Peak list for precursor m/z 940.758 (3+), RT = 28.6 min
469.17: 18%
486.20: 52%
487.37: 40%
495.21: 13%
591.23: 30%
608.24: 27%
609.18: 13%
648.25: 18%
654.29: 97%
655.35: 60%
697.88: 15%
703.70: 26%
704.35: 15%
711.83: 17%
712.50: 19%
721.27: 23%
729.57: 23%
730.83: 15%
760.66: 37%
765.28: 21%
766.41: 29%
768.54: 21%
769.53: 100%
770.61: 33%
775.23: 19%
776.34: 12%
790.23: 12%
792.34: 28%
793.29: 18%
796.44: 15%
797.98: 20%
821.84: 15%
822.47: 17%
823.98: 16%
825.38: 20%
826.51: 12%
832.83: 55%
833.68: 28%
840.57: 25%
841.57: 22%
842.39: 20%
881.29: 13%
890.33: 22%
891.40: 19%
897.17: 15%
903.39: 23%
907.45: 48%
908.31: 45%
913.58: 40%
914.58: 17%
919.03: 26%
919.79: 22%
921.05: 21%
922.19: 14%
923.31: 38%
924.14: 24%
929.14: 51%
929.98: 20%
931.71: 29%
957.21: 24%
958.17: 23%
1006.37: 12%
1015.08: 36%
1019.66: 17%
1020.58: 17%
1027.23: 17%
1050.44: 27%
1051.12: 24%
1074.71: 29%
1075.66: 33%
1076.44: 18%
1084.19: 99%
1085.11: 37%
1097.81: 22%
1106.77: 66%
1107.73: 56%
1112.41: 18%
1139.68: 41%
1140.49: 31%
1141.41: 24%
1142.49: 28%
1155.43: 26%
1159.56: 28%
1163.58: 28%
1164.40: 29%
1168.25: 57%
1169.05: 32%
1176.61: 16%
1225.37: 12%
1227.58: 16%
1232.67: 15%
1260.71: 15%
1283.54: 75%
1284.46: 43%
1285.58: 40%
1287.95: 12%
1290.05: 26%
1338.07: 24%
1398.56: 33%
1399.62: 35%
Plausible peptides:
- NGADHLLADAYSGHDGSPEMQPAPQNK, probability 99%
Calculated mass: 2819.2569 Da | Explained intensity: 43% | Cleavages seen: 15 of 26 | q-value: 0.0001 | Protein: NMDA receptor synaptonuclear signaling and neuronal migration factor (NSMF, Q6X4W1) | Stretches of unproven order: N1-A3, D4-H5, A10-Y11, S12-G13, P18-E19, M20-Q21, P22-A23, P24-K27
Ions assigned: 486.20 = y(4)+; 495.21 = b(5)+; 591.23 = b(6)-NH3+; 608.24 = b(6)+; 609.18 = b(6)+ iso1; 654.29 = y(6)+; 704.35 = b(7)-NH3+; 711.83 = b(14)++; 721.27 = b(7)+; 768.54 = y(14)++; 769.53 = b(15)++; 792.34 = b(8)+; 793.29 = b(8)+ iso1; 797.98 = b(16)++; 840.57 = y(16)++; 890.33 = b(9)-NH3+ or b(18)++; 907.45 = b(9)+; 913.58 = y(8)+; 914.58 = y(8)+ iso1; 1015.08 = y(19)++; 1050.44 = y(20)++; 1084.19 = b(21)++; 1106.77 = y(21)++; 1139.68 = y(10)+; 1140.49 = y(10)+ iso1; 1163.58 = y(22)++; 1168.25 = b(23)++; 1283.54 = y(12)+; 1284.46 = y(12)+ iso1; 1290.05 = y(24)++; 1398.56 = y(13)+; 1399.62 = y(13)+ iso1

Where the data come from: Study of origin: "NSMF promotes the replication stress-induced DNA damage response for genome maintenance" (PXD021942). Sample origin: Homo sapiens. The study asks how NSMF contributes to the replication stress response and ATR stimulation. To find NSMF-associated proteins, SFB-tagged NSMF was expressed in HEK293T cells and immunoprecipitated, and the co-purified proteins were identified by LC-MS/MS against a mock pull-down control. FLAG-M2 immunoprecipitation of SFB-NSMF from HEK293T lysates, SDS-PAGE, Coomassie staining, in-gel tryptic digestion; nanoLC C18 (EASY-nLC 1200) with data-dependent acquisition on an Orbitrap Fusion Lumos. Sample conditions: strain: HEK293T; material: cell lysate; extract: FLAG-M2 immunoprecipitation, in-gel digest. Proteolysis was carried out with trypsin. Mass spectrometer: Orbitrap Fusion Lumos. Fragmentation method: CID. MS2 resolution: low (0.5 m/z tolerance).